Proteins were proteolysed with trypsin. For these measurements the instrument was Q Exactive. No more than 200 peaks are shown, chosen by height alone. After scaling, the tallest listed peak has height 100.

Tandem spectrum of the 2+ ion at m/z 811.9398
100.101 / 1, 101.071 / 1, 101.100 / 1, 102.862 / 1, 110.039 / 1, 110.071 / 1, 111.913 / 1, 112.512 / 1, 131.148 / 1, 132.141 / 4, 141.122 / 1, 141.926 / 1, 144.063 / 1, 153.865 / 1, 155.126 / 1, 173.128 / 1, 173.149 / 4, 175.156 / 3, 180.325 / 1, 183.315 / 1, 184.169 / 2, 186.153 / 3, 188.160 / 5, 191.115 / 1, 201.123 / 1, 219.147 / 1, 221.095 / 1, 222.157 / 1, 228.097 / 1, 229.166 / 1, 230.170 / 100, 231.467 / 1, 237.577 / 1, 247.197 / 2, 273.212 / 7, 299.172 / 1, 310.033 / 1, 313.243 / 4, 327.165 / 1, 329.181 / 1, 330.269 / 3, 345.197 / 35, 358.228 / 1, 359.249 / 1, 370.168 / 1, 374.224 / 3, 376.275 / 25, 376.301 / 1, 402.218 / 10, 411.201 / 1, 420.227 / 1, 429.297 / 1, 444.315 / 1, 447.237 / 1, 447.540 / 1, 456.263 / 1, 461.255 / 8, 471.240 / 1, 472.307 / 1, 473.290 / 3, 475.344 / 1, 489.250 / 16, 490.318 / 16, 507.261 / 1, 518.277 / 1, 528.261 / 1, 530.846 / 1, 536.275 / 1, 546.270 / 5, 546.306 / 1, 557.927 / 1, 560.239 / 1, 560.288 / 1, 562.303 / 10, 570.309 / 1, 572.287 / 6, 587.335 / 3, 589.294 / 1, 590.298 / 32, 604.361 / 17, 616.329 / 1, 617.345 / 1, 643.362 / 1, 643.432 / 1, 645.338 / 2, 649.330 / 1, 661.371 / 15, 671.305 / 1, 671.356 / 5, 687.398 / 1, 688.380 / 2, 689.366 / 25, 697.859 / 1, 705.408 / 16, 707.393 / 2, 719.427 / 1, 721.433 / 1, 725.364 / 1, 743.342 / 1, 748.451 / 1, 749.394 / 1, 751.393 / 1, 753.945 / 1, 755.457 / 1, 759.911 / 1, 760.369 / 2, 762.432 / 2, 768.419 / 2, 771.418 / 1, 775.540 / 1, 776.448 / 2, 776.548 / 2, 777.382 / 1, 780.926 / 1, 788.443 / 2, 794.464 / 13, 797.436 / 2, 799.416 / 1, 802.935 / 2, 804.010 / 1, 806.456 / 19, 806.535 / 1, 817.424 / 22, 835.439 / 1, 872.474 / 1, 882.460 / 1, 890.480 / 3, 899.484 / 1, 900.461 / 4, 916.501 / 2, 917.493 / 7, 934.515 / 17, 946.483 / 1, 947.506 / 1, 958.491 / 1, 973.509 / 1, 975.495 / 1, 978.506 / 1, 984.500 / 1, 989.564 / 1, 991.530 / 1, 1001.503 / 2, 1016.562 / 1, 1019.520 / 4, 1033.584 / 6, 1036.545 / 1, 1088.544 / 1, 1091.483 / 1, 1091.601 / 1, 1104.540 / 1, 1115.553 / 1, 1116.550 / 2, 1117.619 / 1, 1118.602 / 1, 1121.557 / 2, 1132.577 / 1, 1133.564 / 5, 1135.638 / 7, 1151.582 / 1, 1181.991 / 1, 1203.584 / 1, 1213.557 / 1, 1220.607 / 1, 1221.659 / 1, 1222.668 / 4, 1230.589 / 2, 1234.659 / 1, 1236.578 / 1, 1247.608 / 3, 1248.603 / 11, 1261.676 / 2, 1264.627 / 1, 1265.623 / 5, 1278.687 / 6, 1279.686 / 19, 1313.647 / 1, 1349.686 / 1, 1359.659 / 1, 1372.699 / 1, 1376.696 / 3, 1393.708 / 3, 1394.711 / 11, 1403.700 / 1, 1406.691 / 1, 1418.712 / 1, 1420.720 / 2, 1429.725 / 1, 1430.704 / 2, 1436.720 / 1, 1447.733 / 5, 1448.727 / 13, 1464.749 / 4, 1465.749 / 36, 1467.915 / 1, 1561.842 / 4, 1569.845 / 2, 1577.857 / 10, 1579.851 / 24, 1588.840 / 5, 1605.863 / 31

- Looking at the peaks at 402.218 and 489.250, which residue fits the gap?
  Difference 87.032, in line with serine (S) (residue mass 87.032).

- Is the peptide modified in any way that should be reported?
  Yes, list a TMT 6/10/11-plex tag on the N-terminus and a TMT 6/10/11-plex tag on K11.

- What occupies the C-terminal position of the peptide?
  Lysine (K).

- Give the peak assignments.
  376.28 y1; 490.32 y2; 604.36 y3; 705.41 y4; 806.46 y5; 934.52 y6; 1033.58 y7; 1221.66 y9; 1278.69 y10; 345.20 b1; 402.22 b2; 489.25 b3; 590.30 b4; 689.37 b5; 817.42 b6; 1019.52 b8; 1133.56 b9; 1247.61 b10; 359.25 y1-NH3; 472.31 y2-H2O; 473.29 y2-NH3; 587.34 y3-NH3; 687.40 y4-H2O; 688.38 y4-NH3; 788.44 y5-H2O; 916.50 y6-H2O; 917.49 y6-NH3; 1016.56 y7-NH3; 471.24 b3-H2O; 572.29 b4-H2O; 671.36 b5-H2O; 799.42 b6-H2O; 900.46 b7-H2O; 1001.50 b8-H2O; 1115.55 b9-H2O; 1230.59 b10-NH3; 374.22 a2; 461.26 a3; 562.30 a4; 661.37 a5; 991.53 a8; 802.94 prec-H2O²⁺; 173.13 int(TV-CO); 201.12 int(TV); 329.18 int(TVQ); 101.07 Q immonium; 230.17 cleaved tag; 131.15 tag reporter

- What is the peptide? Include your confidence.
  (tmt)-DGSTVQTTNNK(tmt)
Assignment confidence: very high, 99%